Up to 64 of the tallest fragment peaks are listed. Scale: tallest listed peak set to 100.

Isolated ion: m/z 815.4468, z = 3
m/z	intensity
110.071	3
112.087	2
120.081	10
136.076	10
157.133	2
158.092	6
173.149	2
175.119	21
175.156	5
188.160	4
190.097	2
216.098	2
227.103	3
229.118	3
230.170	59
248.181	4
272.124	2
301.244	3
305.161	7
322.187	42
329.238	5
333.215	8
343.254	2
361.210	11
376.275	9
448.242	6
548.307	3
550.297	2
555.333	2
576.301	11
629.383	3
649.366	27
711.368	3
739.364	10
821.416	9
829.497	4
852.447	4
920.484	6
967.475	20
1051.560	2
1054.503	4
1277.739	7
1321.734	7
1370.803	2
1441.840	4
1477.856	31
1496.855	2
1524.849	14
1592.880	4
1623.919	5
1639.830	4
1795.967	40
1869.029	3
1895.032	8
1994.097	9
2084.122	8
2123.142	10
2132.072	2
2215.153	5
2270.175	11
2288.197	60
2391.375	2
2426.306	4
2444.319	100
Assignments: 175.119 [y1 +R] | 322.187 [y2 +F] | 550.297 [y4 +VE] | 649.366 [y5 +V] | 821.416 [y7 +GD] | 920.484 [y8 +V] | 1277.739 [y9 +K[+229.1629]] | 1477.856 [y11 +SL] | 1592.880 [y12 +D] | 1869.029 [y14 +YL] | 2084.122 [y16 +SQ] | 361.210 [b1 +[+229.1629]-M] | 448.242 [b2 +S] | 576.301 [b3 +Q] | 739.364 [b4 +Y] | 852.447 [b5 +L] | 967.475 [b6 +D] | 1054.503 [b7 +S] | 1524.849 [b9 +LK[+229.1629]] | 1623.919 [b10 +V] | 1795.967 [b12 +GD] | 1895.032 [b13 +V] | 1994.097 [b14 +V] | 2123.142 [b15 +E] | 158.092 [y1-17] | 305.161 [y2-17] | 333.215 [a1] | 548.307 [a3] | 711.368 [a4] | 1496.855 [a9] | 2444.319 [prec] | 216.098 [SQ internal] | 229.118 [LD internal] | 272.124 [VGD internal] | 629.383 [K[+229.1629]VGD internal] | 112.087 [imm R-17] | 120.081 [imm F] | 136.076 [imm Y] | 230.170 [intact tag]
Candidate sequences:
* [+229.1629]-MSQYLDSLK[+229.1629]VGDVVEFR: 0.99
PTMs: a TMT 6/10/11-plex tag on the N-terminus and a TMT 6/10/11-plex tag on K9
Elemental formula: C104[13C]8H180N24[15N]2O32S
Calculated mass: 2443.3187 Da
Cleavages seen: 15 of 16
Observed mass: 2443.319 Da
Order not shown by the fragments: G11-D12

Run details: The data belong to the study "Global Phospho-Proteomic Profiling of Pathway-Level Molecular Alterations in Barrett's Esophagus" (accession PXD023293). Sample: Homo sapiens. The sample: material: esophageal biopsy; multiplexed: Barrett's esophagus, paired adjacent normal and non-Barrett's control biopsies. The peptides result from digestion with trypsin. These spectra were measured on Q Exactive HF-X. Multiply charged fragments may be listed at their singly charged m/z, since the data were charge-deconvoluted.